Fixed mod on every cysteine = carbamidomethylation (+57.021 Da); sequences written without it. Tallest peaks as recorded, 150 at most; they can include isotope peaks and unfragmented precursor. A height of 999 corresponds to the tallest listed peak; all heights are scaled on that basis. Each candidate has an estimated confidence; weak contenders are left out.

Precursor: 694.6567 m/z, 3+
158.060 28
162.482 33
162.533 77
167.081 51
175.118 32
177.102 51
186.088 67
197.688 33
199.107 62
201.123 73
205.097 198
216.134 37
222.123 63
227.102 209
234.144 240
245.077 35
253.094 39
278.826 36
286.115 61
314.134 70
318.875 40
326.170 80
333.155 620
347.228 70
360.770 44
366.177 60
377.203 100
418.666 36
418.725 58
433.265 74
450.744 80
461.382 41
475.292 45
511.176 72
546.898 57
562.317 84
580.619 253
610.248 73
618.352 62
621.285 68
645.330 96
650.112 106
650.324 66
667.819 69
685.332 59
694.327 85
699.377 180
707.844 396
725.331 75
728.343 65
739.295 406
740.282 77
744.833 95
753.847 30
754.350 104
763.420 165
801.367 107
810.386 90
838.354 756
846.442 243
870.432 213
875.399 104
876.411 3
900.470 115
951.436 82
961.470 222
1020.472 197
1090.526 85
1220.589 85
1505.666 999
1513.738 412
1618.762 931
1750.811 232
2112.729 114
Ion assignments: 234.14 -> y2; 347.23 -> y3; 475.29 -> y4; 562.32 -> y5; 699.38 -> y6; 846.44 -> y7; 961.47 -> y8; 1220.59 -> y10; 667.82 -> y11^2+; 1505.67 -> y13; 1618.76 -> y14; 875.40 -> y15^2+; 205.10 -> b2; 333.16 -> b3; 216.13 -> y2-18; 744.83 -> y13-17^2+; 801.37 -> y14-17^2+; 177.10 -> a2; 186.09 -> int GQ; 201.12 -> int IS; 286.12 -> int GNN
Matches: {"FGQMLGNNMQDFHSQISK": "99%"}
Modified residues: none | Molecular formula: C89H136N26O28S2 | Theoretical neutral mass: 2080.9459 Da | Backbone bonds with an ion: 13 of 17 | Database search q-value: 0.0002 | Source protein: Cytoplasmic dynein 1 heavy chain 1 (LOC113098458, A0A6P6PDZ4) | Order not fixed by the main ion series: F1-G2, G6-N7, M9-Q10, S17-K18

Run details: This one is from Carassius carassius. Sample conditions: material: brain; extract: phosphopeptides (TiO2 enrichment). Proteolysis: trypsin. Spectrometer: Q Exactive.